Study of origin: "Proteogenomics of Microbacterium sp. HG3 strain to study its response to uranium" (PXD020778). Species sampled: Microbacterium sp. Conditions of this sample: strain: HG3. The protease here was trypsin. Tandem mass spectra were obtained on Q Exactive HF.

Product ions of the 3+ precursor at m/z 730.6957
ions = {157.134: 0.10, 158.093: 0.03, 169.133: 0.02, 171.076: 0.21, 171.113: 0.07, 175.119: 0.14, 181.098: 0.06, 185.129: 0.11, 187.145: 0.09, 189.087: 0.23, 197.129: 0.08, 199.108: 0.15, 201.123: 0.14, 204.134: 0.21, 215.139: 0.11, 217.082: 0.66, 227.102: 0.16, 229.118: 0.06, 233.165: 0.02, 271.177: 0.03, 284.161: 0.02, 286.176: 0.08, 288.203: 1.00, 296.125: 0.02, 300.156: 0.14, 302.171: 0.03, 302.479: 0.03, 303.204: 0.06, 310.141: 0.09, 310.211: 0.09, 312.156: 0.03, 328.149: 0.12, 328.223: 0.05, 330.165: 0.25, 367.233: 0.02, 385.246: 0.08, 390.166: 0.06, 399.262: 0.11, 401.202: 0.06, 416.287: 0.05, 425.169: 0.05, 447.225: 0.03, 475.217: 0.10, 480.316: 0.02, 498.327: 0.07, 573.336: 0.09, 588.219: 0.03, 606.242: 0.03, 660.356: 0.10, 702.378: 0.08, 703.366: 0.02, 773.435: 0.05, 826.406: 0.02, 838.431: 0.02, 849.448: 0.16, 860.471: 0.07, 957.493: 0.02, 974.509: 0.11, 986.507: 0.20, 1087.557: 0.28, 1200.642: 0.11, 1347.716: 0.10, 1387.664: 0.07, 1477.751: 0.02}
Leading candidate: TDIADPTEFLTHFEGLDLR (prob. 0.99)
Formula: C98H148N24O33 | Bonds covered: 12 of 18 | Neutral mass: 2189.065 Da | Residues whose order the peaks leave open: T1-D2, D5-E8, G15-D17
Fragment annotation:
288.203  y2
217.082  b2
1087.557  y9
330.165  b3
189.087  a2
986.507  y8
849.448  y7
199.108  int. PT
175.119  y1
300.156  int. DIA
201.123  int. DI-CO
328.149  int. PTE
1200.642  y10
185.129  int. IA
157.134  int. IA-CO
475.217  int. PTEF
1347.716  y11
573.336  y5
310.141  int. PTE-H2O
702.378  y6
171.113  int. GL
401.202  b4
229.118  int. DI
181.098  int. PT-H2O
302.171  a3
447.225  int. FEGL
271.177  y2-NH3
312.156  b3-H2O
158.093  y1-NH3
Apparently also in the isolation window: LTLAVPEYSELNSIEDLVGK, charge 3, m/z 730.73; its peaks: y2 204.134, b2 215.139, y3 303.204, b3 328.223, b4 399.262, y4 416.287, b5 498.327, y6 660.356, y8 860.471